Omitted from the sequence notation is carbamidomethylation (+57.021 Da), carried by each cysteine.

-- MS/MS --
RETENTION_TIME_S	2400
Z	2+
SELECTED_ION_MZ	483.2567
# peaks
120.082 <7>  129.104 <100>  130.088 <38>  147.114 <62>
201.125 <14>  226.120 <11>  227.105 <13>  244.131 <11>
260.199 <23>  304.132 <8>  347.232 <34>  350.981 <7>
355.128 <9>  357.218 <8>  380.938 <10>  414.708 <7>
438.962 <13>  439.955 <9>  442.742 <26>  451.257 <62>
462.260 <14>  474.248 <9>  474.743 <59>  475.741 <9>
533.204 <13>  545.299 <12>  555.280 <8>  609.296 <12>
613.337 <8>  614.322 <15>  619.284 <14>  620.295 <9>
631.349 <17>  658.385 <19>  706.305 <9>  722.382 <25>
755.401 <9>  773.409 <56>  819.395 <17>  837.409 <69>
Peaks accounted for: 129.104 is y1-H2O, 130.088 is y1-NH3, 147.114 is y1, 201.125 is int(SL), 226.120 is b2-H2O, 227.105 is b2-NH3, 244.131 is b2, 260.199 is y2, 347.232 is y3, 357.218 is b3, 451.257 is prec-CH4SO++, 462.260 is y4, 474.248 is prec-H2O++, 474.743 is prec-NH3++, 545.299 is y5-CH4SO, 555.280 is b5-CH4SO, 609.296 is y5, 619.284 is b5, 658.385 is y6-CH4SO, 722.382 is y6, 755.401 is b7-CH4SO, 773.409 is y7-CH4SO, 819.395 is b7, 837.409 is y7
Plausible peptides:
- KDIM[+15.9949]DSLK (high, 99%)
Formula: C40H72N10O15S; Mass error: +9.2 ppm; Cleavages seen: 7 of 7; Stretches of unproven order: none

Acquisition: Organism(s): Homo sapiens. Digestion of the proteins employed trypsin. Tandem mass spectra were obtained by HCD.